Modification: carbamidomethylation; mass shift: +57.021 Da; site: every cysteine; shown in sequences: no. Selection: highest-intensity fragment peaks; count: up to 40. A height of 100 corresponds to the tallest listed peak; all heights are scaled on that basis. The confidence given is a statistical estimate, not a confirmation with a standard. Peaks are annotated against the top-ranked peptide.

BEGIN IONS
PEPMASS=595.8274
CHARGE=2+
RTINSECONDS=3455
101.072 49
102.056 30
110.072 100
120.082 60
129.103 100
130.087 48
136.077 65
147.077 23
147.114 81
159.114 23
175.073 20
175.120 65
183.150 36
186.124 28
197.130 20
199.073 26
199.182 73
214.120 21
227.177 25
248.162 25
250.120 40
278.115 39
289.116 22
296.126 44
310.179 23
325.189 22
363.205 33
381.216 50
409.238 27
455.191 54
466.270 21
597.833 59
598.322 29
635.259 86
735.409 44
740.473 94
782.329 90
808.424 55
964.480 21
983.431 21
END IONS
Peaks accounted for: 147.114 y1 +K | 248.162 y2 +T | 735.409 y6 | 964.480 y8 +ND | 227.177 b2 +IL | 129.103 y1-H2O | 130.087 y1-NH3 | 199.182 a2 | 325.189 internal PNL | 136.077 imm Y
Likeliest peptide: ILNDPNLYTK
Conf.: probable
Other candidates: -
Modified residues: none; Calculated mass: 1189.6343 Da; Matched intensity: 28%; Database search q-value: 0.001; Observed mass: 1189.640 Da; Order taken from the database: N3-D4, P5-Y8

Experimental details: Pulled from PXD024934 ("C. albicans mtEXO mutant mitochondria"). organism=Candida albicans. Recorded for this sample: material: isolated mitochondria; extract: FASP trypsin digest. Cleaved with trypsin. Fragment spectra were generated by HCD and measured on LTQ Orbitrap Elite.